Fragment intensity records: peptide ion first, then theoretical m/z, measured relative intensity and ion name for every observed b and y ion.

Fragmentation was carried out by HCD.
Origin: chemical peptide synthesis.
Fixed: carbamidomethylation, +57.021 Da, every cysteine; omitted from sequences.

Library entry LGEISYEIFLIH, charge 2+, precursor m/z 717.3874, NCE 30
156.077|34 "y1"
171.113|40 "b2"
269.161|23 "y2"
300.155|100 "b3"
382.245|18 "y3"
413.239|10 "b4"
500.271|5 "b5"
529.313|20 "y4"
642.397|15 "y5"
663.335|1 "b6"
771.440|17 "y6"
792.377|3 "b7"
905.461|1 "b8"
934.503|18 "y7"
1021.535|45 "y8"
1052.530|3 "b9"
1134.619|12 "y9"
1165.614|2 "b10"
1263.662|2 "y10"
1320.683|8 "y11"

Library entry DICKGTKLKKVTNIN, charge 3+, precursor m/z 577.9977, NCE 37
133.061|100 "y1"
229.118|22 "b2"
246.145|17 "y2"
344.703|1 "y6++"
389.149|12 "b3"
458.750|1 "b8++"
529.340|3 "y9++"
574.265|3 "b5"
586.845|6 "b10++"
608.375|3 "y11++"
636.379|10 "b11++"
672.422|20 "y12++"
675.313|3 "b6"
686.903|22 "b12++"
688.399|7 "y6"
743.924|42 "b13++"
752.437|12 "y13++"
800.466|9 "b14++"
803.408|4 "b7"
816.494|4 "y7"
916.492|4 "b8"
1044.587|4 "b9"

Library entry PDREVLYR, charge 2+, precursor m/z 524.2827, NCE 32
175.119|50 "y1"
213.087|5 "b2"
299.153|3 "b5++"
338.182|8 "y2"
369.188|5 "b3"
418.243|100 "y6++"
451.266|10 "y3"
475.756|7 "y7++"
498.231|7 "b4"
550.335|10 "y4"
597.299|11 "b5"
679.377|19 "y5"
710.383|30 "b6"
873.446|20 "b7"

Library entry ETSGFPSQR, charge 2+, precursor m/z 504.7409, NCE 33
175.119|5 "y1"
231.098|3 "b2"
244.135|9 "y4++"
303.178|2 "y2"
317.669|2 "y5++"
390.210|6 "y3"
487.262|100 "y4"
634.331|8 "y5"
691.352|16 "y6"
778.384|32 "y7"
879.432|2 "y8"

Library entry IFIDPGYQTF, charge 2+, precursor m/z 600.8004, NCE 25
166.086|100 "y1"
261.160|61 "b2"
267.134|46 "y2"
374.244|6 "b3"
395.193|8 "y3"
489.271|25 "b4"
643.345|15 "b6"
712.330|48 "y6"
806.408|30 "b7"
827.357|8 "y7"
934.467|30 "b8"
940.441|3 "y8"
1035.515|27 "b9"

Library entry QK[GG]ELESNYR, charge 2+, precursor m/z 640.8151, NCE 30
175.119|11 "y1"
338.182|8 "y2"
371.204|7 "b2"
452.225|10 "y3"
500.246|6 "b3"
539.257|67 "y4"
576.786|10 "y8++"
668.300|64 "y5"
781.384|62 "y6"
910.427|100 "y7"
1152.564|4 "y8"